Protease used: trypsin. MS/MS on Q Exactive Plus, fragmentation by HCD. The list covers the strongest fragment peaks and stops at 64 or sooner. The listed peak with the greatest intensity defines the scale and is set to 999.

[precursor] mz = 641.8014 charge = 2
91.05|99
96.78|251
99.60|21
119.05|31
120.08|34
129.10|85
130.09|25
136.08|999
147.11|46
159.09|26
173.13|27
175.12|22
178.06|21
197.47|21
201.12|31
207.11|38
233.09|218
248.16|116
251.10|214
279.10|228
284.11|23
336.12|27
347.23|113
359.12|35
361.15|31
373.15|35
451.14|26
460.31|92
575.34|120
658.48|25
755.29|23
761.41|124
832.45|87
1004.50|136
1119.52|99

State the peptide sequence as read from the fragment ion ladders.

Precursor m/z 641.8014, charge 2+, neutral mass 1281.588 Da.

Reading from the C-terminal end, the y series starts at water plus a proton (19.018):
y1 147.11: +128.09 = K
y2 248.16: +101.05 = T
y3 347.23: +99.07 = V
y4 460.31: +113.08 = L/I
y5 575.34: +115.03 = D
y6 761.41: +186.07 = W
y7 832.45: +71.04 = A
y9 1004.50: +172.05 = tentatively D + G, order unknown
y10 1119.52: +115.02 = D
Last y ion to MH+: 163.08 = Y

b ladder (N-terminus first), start = proton (1.007):
b2 279.10: +278.09 = tentatively D + Y, or F + M, or M + M(+15.99), order unknown
b3 336.12: +57.02 = G
b4 451.14: +115.02 = D

YDGDAWDIVTK, calculated mass 1281.588 Da, is the peptide that was matched. These steps cannot tell L from I.

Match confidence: 0.99
Marked peaks:
129.10 y1-H2O
130.09 y1-NH3
136.08 immonium Y
147.11 y1
159.09 immonium W
173.13 int VT-CO
201.12 int VT
248.16 y2
251.10 a2
279.10 b2
336.12 b3
347.23 y3
359.12 int DGDA
373.15 int DAW
451.14 b4
460.31 y4
575.34 y5
761.41 y6
832.45 y7
1004.50 y9
1119.52 y10